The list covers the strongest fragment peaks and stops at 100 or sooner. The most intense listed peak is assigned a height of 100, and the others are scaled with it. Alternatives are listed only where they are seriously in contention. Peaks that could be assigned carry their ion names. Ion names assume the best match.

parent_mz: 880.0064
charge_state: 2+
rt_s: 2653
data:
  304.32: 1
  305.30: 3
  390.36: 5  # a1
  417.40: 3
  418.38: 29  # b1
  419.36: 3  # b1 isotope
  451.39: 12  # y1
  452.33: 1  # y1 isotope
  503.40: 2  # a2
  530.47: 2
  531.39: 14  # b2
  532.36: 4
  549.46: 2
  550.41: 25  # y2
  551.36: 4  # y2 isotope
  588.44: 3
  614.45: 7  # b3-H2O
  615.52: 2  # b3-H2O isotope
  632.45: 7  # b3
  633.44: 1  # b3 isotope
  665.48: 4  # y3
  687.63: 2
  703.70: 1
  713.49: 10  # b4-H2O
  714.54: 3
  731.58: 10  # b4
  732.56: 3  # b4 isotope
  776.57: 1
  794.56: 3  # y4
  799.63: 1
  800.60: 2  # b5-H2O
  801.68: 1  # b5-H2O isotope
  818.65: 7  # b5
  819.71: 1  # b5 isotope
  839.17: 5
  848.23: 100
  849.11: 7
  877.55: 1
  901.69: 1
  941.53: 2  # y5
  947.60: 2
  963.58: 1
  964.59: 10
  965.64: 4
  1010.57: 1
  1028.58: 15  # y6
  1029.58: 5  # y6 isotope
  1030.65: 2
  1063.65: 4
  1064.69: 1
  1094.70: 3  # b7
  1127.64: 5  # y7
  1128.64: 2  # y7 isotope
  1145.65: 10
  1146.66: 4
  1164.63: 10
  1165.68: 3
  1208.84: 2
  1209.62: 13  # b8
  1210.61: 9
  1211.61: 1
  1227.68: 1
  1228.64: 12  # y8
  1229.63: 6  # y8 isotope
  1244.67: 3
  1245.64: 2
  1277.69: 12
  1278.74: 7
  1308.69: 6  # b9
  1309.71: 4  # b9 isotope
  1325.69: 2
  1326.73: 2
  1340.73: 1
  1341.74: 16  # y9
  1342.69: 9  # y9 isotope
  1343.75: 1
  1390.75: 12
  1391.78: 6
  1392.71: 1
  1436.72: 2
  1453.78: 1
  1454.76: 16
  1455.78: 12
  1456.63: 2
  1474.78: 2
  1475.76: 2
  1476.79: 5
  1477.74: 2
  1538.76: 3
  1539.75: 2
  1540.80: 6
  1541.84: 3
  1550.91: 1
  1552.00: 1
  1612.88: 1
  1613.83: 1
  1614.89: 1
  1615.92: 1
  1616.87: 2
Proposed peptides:
- [iTRAQ8plex]-IITVSM[Oxidation]EDVK[iTRAQ8plex]: 99%
Mods: an iTRAQ 8-plex tag on the N-terminus, oxidation on M6 and an iTRAQ 8-plex tag on K10
Formula: C63[13C]14H135N17[15N]2O24S
Calculated mass: 1758.0058 Da
Intensity explained: 44%
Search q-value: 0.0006

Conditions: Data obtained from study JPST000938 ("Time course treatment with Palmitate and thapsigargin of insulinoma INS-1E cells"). Sample origin: Rattus rattus. Sample details: material: INS-1E insulinoma cells; strain: INS-1E. The enzyme used for digestion was trypsin. Which instrument and fragmentation? LTQ Orbitrap Velos and CID. The fragment scans are low resolution (about ±0.5 m/z).